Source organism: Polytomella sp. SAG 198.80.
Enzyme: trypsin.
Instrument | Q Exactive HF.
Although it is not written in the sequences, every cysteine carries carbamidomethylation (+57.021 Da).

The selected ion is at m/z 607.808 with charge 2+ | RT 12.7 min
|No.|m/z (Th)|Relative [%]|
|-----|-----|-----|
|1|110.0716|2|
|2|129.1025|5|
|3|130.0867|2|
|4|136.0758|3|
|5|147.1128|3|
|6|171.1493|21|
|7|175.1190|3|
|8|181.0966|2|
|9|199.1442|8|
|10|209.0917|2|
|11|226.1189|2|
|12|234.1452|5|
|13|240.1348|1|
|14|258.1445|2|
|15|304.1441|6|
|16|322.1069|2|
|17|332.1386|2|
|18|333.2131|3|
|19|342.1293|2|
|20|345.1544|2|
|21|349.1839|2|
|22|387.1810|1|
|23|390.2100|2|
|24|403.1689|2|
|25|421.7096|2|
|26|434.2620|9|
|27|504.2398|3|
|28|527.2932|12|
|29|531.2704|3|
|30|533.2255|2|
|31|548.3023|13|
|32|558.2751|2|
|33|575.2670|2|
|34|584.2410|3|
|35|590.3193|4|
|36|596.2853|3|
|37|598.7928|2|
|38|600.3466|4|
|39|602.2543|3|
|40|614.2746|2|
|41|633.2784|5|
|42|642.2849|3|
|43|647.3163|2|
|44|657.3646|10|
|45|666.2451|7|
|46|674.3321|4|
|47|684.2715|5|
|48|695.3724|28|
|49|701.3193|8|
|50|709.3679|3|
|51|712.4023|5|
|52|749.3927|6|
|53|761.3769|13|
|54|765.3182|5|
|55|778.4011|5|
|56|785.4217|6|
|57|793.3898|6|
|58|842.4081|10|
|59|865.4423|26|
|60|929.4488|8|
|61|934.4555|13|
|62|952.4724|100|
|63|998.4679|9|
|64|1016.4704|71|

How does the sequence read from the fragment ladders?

The precursor, m/z 607.808 with charge state 2+, has neutral mass 1213.601 Da.

y series read C-terminus first; origin at water plus a proton (19.018):
y1 147.1128: +128.0950 = K
y2 234.1452: +87.0324 = S
y3 333.2131: +99.0679 = V
y4 434.2620: +101.0489 = T
y5 548.3023: +114.0403 = N
y6 695.3724: +147.0701 = F
y7 842.4081: +147.0357 = M(+15.99)
y8 929.4488: +87.0407 = S
y9 1016.4704: +87.0216 = S
Remainder from the last y ion to MH+: 198.14 = a gap consistent with V + V

So far the sequence reads {198.14}SSM(+15.99)FNTVSK, with masses in place of the unread parts.

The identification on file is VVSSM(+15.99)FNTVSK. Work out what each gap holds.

198.14: VV, 198.137 by calculation
Peptide mass: 1213.601 Da (calculated).

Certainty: 99%
Interpreted peaks:
147.1128 y1
234.1452 y2
333.2131 y3
434.2620 y4
548.3023 y5
695.3724 y6
842.4081 y7
421.7096 y7++
929.4488 y8
1016.4704 y9
558.2751 y10++
199.1442 b2
129.1025 y1-H2O
130.0867 y1-NH3
865.4423 y8-CH4SO
952.4724 y9-CH4SO
998.4679 y9-H2O
171.1493 a2
322.1069 internal SSM(+15.99)